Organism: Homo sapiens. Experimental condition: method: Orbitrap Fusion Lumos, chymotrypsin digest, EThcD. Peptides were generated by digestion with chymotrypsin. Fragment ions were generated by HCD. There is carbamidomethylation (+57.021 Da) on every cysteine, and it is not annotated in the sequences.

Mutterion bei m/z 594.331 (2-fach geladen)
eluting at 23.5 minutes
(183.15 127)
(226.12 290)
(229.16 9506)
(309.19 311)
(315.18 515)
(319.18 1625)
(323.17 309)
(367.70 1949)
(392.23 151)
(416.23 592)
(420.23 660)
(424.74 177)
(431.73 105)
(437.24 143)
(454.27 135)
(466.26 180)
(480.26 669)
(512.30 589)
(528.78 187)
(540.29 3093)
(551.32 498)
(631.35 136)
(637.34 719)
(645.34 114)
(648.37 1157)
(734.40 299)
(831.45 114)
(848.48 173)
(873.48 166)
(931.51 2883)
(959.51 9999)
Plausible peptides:
1. SARPGAPPPQPL (very strong, 99%)
Formula: C53H86N16O15 | Bonds covered: 7 of 11 | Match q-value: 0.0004 | Termini: one end was not made by the enzyme | Order not fixed by the main ion series: S1-R3, P4-A6
Marked peaks:
b10: 959.51
y2: 229.16
b6: 540.29
a10: 931.51
b8^2: 367.70
b7^2: 319.18
y6: 648.37
b7: 637.34
b10^2: 480.26
PPPQ internal: 420.23
b9^2: 416.23
a6: 512.30
b3: 315.18
y5: 551.32
PPQ internal: 323.17
b8: 734.40
PQ internal: 226.12
b11^2: 528.78
y9: 873.48
y4-NH3: 437.24
y6-NH3: 631.35
y4: 454.27
b9: 831.45